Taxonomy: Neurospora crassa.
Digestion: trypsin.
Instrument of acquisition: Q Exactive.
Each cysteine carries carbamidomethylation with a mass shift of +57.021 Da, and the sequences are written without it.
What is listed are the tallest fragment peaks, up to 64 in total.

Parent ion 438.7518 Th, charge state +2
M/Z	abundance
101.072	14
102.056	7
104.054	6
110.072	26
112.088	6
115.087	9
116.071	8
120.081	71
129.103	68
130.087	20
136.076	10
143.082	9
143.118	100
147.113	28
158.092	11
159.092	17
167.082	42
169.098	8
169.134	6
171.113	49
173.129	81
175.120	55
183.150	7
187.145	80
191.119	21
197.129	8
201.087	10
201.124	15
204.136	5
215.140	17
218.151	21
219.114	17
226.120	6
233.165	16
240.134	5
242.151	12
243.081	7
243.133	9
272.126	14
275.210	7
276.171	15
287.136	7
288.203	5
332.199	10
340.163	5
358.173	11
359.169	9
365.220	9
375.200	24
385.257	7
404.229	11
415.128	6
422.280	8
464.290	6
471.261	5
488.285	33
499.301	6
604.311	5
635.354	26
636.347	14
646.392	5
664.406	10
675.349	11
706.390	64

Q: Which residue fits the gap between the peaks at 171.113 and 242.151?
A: For a gap of 71.038, the match is alanine (A), with residue mass 71.037.

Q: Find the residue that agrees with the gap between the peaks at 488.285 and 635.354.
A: The gap amounts to 147.069; the matching residue is phenylalanine (F) at residue mass 147.068.

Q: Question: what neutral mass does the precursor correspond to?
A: Subtract 1.00728 from the m/z and multiply the result by 2: 875.489 Da.

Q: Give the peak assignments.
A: y1 +R (175.120), y3 +AE (375.200), y4 +I (488.285), y5 +F (635.354), y6 +A (706.390), b2 +AV (171.113), b3 +A (242.151), y1-NH3 (158.092), y2-NH3 (287.136), y3-NH3 (358.173), y4-NH3 (471.261), a2 (143.118), internal-AFI (332.199), imm(E) (102.056), imm(R-NH3) (112.088), imm(F) (120.081)

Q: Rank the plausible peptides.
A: AVAFIAER [near certain]

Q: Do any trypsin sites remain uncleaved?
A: There are none.

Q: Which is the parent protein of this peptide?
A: Methylenetetrahydrofolate reductase 2 (NCU09545, Q7S2B6), residues 304 to 311.

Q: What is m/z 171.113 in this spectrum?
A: It is b2 at m/z 171.113: the first 2 residues (AV), charge 1+.